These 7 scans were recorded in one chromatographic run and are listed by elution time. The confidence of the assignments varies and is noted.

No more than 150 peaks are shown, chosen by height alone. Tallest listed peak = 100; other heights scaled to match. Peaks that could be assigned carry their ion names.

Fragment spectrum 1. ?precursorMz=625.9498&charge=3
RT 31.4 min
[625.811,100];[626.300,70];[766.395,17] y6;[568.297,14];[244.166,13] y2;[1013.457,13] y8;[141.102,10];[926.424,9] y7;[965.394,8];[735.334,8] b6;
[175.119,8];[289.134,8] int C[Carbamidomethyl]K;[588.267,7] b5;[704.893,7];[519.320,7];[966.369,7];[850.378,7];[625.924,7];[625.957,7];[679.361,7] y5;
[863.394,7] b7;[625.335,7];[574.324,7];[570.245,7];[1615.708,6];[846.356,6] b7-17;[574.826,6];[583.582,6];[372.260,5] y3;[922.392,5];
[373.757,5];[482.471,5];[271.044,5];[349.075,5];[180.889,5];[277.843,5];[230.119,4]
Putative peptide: [Carbamidomethyl]-KEEGSFQSC[Carbamidomethyl]SFC[Carbamidomethyl]KPK (65%); else K[Carbamidomethyl]EEGSFQSC[Carbamidomethyl]SFC[Carbamidomethyl]KPK (10%)

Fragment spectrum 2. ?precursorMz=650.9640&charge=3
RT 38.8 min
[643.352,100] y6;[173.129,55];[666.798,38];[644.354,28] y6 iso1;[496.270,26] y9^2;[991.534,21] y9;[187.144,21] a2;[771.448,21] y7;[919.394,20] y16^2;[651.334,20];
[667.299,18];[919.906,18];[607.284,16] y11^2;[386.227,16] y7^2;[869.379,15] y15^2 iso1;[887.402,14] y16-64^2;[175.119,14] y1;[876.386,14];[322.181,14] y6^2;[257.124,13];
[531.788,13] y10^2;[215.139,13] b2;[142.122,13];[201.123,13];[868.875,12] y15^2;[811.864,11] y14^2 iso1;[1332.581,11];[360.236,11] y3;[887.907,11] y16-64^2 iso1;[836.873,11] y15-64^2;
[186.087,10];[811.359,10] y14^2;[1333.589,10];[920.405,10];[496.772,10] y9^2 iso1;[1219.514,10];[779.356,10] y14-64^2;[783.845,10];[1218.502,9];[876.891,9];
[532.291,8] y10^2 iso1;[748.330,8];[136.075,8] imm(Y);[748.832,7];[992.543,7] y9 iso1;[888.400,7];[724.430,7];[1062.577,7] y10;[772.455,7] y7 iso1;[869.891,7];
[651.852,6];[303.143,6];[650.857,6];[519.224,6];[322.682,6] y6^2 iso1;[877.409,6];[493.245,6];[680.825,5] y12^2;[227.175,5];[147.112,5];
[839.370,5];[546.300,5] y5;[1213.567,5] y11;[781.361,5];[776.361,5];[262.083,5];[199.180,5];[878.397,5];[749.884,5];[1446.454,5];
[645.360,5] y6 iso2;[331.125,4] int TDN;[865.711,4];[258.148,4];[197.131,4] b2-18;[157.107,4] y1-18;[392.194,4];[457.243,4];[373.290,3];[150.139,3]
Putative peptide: ITDNM[Oxidation]FC[Trioxidation]AGYKPGEGKR (90%)
Formula: C81H127N23O29S2
Calculated mass: 1949.8611 Da
Intensity explained: 55%
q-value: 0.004

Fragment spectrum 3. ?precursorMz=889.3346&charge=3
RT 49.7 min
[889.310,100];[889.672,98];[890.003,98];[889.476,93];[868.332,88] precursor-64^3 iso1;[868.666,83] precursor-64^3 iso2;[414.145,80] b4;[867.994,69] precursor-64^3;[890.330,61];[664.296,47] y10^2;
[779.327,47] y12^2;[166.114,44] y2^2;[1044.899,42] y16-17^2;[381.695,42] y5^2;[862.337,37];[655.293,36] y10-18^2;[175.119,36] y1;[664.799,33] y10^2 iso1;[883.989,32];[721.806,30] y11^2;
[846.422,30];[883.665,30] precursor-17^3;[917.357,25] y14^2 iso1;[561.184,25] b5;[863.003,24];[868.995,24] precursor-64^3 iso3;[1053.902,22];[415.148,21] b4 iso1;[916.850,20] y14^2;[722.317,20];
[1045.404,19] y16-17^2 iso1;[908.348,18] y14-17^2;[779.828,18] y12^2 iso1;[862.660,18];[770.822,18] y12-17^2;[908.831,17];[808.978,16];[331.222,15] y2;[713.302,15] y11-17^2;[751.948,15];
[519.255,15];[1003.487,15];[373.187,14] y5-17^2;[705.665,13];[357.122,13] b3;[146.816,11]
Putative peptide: C[Carbamidomethyl]VN[Ammonia-loss]GM[Oxidation]C[Carbamidomethyl]IC[Carbamidomethyl]DDDYTGEDC[Carbamidomethyl]RDRR (65%)

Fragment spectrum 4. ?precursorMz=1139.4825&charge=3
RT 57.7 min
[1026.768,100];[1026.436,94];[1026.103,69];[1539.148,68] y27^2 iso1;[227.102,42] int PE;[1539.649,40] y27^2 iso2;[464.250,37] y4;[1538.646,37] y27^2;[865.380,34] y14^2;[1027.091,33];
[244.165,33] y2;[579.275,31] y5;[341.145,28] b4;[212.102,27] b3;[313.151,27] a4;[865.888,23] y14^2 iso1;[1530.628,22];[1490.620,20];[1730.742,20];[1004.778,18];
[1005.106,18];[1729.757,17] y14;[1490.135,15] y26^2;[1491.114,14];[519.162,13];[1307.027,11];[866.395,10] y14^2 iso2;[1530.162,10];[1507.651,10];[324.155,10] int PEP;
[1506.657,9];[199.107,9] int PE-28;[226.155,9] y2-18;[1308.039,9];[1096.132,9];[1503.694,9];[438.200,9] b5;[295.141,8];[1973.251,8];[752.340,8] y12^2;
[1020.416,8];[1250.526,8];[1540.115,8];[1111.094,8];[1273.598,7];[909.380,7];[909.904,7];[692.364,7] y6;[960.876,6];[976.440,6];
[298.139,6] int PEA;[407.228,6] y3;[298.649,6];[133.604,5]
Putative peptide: GGPEPPASSEM[Oxidation]DDNSLSPEAC[Carbamidomethyl]YEC[Carbamidomethyl]KIN[Deamidated]GYPK (75%); else GGPEPP[Oxidation]ASSEMDDNSLSPEAC[Carbamidomethyl]YEC[Carbamidomethyl]KIN[Deamidated]GYPK (15%)

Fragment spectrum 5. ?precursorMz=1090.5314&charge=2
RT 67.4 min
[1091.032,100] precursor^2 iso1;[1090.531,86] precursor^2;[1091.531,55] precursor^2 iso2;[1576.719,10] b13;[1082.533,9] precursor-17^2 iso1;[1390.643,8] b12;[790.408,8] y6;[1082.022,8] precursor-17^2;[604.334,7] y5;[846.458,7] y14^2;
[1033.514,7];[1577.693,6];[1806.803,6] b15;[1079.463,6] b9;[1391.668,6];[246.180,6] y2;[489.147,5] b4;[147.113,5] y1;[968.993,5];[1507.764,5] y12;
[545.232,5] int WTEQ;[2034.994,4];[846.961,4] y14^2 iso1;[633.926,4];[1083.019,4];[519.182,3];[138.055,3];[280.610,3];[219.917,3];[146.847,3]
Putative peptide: DEEDIASRYPTLWTEQVK (90%)
Formula: C96H146N24O34
Calculated mass: 2179.0433 Da
Intensity explained: 87%
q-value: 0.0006

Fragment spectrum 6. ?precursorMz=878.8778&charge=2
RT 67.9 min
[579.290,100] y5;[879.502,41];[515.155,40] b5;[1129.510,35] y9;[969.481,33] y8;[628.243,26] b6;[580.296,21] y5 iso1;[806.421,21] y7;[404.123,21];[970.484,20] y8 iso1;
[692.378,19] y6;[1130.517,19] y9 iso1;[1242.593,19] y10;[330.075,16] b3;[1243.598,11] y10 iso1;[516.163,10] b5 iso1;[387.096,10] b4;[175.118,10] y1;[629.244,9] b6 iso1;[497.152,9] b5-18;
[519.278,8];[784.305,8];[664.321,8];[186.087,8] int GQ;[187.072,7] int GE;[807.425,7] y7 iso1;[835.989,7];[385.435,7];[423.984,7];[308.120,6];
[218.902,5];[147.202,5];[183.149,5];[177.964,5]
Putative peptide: C[Pyro-carbamidomethyl]GEGQLC[Carbamidomethyl]YNLPGSYR (70%)

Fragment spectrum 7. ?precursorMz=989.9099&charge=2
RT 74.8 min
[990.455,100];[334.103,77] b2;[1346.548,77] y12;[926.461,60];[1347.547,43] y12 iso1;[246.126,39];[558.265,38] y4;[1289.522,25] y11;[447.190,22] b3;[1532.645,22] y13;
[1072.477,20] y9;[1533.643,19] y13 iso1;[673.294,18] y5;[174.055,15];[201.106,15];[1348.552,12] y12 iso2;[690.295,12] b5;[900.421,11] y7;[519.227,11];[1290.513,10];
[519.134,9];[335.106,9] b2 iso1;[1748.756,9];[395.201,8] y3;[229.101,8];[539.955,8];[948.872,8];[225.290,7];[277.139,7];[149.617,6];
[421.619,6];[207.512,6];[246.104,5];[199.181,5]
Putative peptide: DW[Dioxidation]LWGGC[Carbamidomethyl]GDNIDYGYR (90%)
Formula: C87H115N23O29S
Calculated mass: 1977.7952 Da
Intensity explained: 55%
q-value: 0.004

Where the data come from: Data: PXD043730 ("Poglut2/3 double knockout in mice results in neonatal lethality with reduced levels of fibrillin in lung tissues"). Sample source (organism): Mus musculus. Enzyme used for proteolysis: trypsin. The instrument was Q Exactive, and the fragmentation method was HCD.